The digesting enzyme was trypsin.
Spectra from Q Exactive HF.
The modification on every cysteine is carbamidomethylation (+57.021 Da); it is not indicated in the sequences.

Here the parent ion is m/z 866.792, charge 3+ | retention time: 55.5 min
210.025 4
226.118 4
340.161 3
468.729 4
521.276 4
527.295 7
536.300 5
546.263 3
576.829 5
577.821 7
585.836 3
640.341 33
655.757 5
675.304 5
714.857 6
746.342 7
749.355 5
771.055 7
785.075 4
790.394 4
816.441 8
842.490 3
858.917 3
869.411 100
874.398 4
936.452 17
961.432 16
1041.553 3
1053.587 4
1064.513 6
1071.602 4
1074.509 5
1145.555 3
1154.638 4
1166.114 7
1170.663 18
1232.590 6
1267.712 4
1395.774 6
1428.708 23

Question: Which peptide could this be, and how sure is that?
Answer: LARPQLYQTVPVSAISQAEQQDR [very high]

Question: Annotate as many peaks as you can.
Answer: 546.26 = y4, 675.30 = y5, 746.34 = y6, 874.40 = y7, 961.43 = y8, 1074.51 = y9, 1145.56 = y10, 1232.59 = y11, 1428.71 = y13, 714.86 = y13^2+, 842.49 = b7, 1071.60 = b9, 536.30 = b9^2+, 1170.66 = b10, 585.84 = b10^2+, 1267.71 = b11, 1053.59 = b9-18, 527.30 = b9-18^2+, 576.83 = b10-18^2+

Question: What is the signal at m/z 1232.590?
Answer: m/z 1232.590 corresponds to y11, i.e. the last 11 residues (SAISQAEQQDR), charge 1+.